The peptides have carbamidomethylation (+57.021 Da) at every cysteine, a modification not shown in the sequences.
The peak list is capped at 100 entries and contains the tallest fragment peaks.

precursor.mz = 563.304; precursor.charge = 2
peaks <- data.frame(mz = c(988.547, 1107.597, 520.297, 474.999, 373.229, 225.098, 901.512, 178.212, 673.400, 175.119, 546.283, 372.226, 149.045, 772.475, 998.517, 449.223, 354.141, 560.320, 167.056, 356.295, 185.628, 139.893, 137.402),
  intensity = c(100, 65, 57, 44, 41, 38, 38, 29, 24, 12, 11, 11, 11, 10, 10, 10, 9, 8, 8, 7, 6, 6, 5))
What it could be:
1. HSEVITGNLR (confidence 99%)
Mods: none; Formula: C47H80N16O16; Matched intensity: 43%; Cleavages seen: 6 of 9; Protein: Nucleoporin Nup43 (LOC113496447, A0A7E5VT44); Position in protein: 173-182; Taxon: Trichoplusia ni; Precursor neutral mass: 1124.593 Da; Residues whose order the peaks leave open: T6-L9
Marked peaks:
mz,ion
175.119,y1
560.320,y5
673.400,y6
772.475,y7
901.512,y8
988.547,y9
225.098,b2
354.141,b3

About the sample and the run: The study's record names Spodoptera frugiperda and Trichoplusia ni. Conditions of this sample: strain: High Five; material: cells; extract: tryptic peptides, high pH reversed-phase prefractionated; method: MaxQuant Andromeda peak list, HCD FTMS. Enzyme used for proteolysis: trypsin. Note that fragments of known charge are reported as if singly charged.